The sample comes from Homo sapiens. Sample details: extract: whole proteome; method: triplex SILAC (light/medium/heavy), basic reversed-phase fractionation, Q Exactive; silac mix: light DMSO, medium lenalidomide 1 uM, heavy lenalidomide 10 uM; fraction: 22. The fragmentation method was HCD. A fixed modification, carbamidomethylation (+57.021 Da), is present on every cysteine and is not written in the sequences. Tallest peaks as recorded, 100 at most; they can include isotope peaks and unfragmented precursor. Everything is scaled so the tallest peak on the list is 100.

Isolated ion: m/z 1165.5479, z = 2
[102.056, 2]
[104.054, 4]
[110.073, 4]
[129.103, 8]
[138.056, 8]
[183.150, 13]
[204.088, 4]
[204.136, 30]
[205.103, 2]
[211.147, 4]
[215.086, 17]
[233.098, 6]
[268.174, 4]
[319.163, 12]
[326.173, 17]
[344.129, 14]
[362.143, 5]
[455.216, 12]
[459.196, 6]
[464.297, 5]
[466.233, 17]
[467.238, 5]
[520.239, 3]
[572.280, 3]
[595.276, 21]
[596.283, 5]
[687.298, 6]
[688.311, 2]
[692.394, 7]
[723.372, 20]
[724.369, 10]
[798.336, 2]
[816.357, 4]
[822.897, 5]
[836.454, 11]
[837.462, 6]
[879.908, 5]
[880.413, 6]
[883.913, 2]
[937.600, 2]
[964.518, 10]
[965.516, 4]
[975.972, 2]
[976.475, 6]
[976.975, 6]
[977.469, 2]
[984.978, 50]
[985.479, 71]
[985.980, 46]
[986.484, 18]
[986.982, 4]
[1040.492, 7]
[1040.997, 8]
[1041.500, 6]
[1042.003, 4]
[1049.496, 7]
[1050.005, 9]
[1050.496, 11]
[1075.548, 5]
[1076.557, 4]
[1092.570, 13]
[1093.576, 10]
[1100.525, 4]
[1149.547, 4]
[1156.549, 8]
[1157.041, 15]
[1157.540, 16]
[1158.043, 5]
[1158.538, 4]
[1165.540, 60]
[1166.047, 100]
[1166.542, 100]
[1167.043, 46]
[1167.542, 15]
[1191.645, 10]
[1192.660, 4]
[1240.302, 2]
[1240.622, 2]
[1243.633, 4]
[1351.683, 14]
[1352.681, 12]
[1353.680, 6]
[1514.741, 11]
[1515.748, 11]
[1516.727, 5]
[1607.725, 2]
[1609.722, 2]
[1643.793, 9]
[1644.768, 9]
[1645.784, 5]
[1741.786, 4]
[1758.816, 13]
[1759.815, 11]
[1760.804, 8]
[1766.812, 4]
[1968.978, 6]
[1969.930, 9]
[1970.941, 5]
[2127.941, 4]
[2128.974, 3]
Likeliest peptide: MTEPIDEYCVQQLKEFDGK - 0.99
Modified residues: only the fixed ones | Monoisotopic mass: 2329.0606 Da | Explained intensity: 88% | Bond coverage: 16 of 18
Fragment assignments: 102.056: immonium E; 104.054: immonium M; 129.103: y(1)-H2O; 183.150: int PI-CO; 204.136: y(2); 205.103: a(2); 211.147: int PI; 215.086: b(2)-H2O; 233.098: b(2); 319.163: y(3); 326.173: int PID; 344.129: b(3)-H2O; 362.143: b(3); 455.216: int EPID; 459.196: b(4); 466.233: y(4); 467.238: y(4) iso1; 572.280: b(5); 595.276: y(5); 596.283: y(5) iso1; 687.298: b(6); 723.372: y(6); 724.369: y(6) iso1; 798.336: b(7)-H2O; 816.357: b(7); 836.454: y(7); 837.462: y(7) iso1; 879.908: y(14)^2; 880.413: y(14)^2 iso1; 964.518: y(8); 965.516: y(8) iso1; 975.972: y(16)-H2O^2; 976.475: y(16)-NH3^2; 976.975: y(16)-NH3^2 iso1; 977.469: y(16)-NH3^2 iso2; 984.978: y(16)^2; 985.479: y(16)^2 iso1; 985.980: y(16)^2 iso2; 986.484: y(16)^2 iso3; 1040.492: y(17)-H2O^2; 1040.997: y(17)-H2O^2 iso1; 1041.500: y(17)-H2O^2 iso2; 1042.003: y(17)-H2O^2 iso3; 1049.496: y(17)^2; 1050.005: y(17)^2 iso1; 1075.548: y(9)-NH3; 1076.557: y(9)-NH3 iso1; 1092.570: y(9); 1093.576: y(9) iso1; 1156.549: precursor-H2O^2; 1157.041: precursor-NH3^2; 1157.540: precursor-NH3^2 iso1; 1158.043: precursor-NH3^2 iso2; 1158.538: precursor-NH3^2 iso3; 1165.540: precursor^2; 1166.047: precursor^2 iso1; 1166.542: precursor^2 iso2; 1167.043: precursor^2 iso3; 1191.645: y(10); 1351.683: y(11); 1352.681: y(11) iso1; 1353.680: y(11) iso2; 1514.741: y(12); 1515.748: y(12) iso1; 1607.725: b(13); 1643.793: y(13); 1741.786: y(14)-NH3; 1758.816: y(14); 1759.815: y(14) iso1; 1760.804: y(14) iso2; 1968.978: y(16)